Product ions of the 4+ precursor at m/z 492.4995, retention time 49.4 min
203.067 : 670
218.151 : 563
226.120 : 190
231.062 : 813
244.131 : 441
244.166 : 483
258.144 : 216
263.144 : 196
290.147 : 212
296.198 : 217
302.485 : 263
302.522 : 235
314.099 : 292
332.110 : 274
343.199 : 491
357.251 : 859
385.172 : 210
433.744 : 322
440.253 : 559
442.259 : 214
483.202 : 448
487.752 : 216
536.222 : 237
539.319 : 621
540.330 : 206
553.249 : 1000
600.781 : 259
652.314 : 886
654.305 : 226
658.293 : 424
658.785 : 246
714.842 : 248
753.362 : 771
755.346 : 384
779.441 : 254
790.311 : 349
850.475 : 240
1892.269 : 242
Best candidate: KDPVVLDC(cys)QAHGEVPIK
Confidence: probable
PTMs: cysteinylation on C8; Elemental formula: C84H139N23O27S2; Calculated mass: 1965.9652 Da; Precursor error: +1.9 ppm; Backbone bonds with an ion: 8 of 16; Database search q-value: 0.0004
Peak annotations: 357.251: y3 +PIK, 779.441: y7, 850.475: y8 +A, 600.781: y10++ +C(cys)Q, 658.293: y11++ +D, 714.842: y12++ +L, 244.131: b2 +KD, 440.253: b4 +PV, 539.319: b5 +V, 226.120: b2-H2O, 654.305: b11-H2O++, 296.198: int(PVV)

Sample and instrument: The analysed material came from Homo sapiens. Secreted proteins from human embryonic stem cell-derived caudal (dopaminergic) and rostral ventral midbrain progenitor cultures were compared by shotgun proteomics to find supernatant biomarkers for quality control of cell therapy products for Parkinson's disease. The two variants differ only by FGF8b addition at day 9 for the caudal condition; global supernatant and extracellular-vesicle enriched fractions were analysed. Sample details: method: label-free LC-MS/MS, Q Exactive HF-X. Protease used: trypsin. Dissociation method: HCD.